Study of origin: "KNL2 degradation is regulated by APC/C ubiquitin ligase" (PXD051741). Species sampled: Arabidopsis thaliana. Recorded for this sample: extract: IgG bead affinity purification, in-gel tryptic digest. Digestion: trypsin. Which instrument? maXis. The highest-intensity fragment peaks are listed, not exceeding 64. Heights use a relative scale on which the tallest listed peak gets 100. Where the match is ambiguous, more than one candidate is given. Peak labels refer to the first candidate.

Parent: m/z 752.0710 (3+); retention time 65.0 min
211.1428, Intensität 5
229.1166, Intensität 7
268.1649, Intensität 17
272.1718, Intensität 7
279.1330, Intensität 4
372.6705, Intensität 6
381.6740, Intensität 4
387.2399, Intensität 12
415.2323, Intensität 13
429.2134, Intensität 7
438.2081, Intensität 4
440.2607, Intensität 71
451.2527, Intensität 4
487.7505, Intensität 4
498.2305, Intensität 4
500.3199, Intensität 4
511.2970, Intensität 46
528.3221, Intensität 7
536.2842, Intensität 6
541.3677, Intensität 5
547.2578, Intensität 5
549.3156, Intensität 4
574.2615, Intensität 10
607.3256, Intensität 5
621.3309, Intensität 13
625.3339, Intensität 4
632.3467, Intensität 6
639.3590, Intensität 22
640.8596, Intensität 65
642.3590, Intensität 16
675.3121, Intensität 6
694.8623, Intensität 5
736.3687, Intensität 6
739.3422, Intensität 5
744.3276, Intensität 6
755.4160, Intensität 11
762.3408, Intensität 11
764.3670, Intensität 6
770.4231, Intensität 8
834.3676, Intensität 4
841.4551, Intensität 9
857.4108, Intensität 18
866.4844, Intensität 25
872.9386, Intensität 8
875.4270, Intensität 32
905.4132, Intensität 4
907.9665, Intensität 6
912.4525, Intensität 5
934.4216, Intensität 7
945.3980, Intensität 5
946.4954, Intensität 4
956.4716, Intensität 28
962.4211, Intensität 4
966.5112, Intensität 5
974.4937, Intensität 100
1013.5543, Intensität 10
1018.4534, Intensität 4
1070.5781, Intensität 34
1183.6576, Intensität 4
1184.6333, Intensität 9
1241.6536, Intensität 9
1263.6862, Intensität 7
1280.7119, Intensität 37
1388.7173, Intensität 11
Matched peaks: 272.1718 y2 +PR | 440.2607 y4 +PA | 511.2970 y5 +A | 639.3590 y6 +Q | 866.4844 y8 +LN | 1013.5543 y9 +F | 1070.5781 y10 +G | 1183.6576 y11 +L | 1280.7119 y12 +P | 640.8596 y12++ | 675.3121 b6 | 762.3408 b7 +S | 875.4270 b8 +L | 974.4937 b9 +V | 1184.6333 b11 +PL | 1241.6536 b12 +G | 1388.7173 b13 +F | 736.3687 y7-NH3 | 1263.6862 y12-NH3 | 632.3467 y12-NH3++ | 744.3276 b7-H2O | 857.4108 b8-H2O | 946.4954 a9 | 211.1428 internal PL | 268.1649 internal PLG | 415.2323 internal PLGF | 528.3221 internal PLGFL | 574.2615 internal PSFNQ | 642.3590 internal PLGFLN
Potential peptides:
* TPSFNQSLVPLGFLNQAPAPR (firm, 98%)
PTMs: none | Elemental formula: C103H160N28O29 | Error: +0.3 ppm | Intensity explained: 73% | Bond coverage: 12 of 20 | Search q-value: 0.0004 | Measured neutral mass: 2253.191 Da | Termini: one end was not made by the enzyme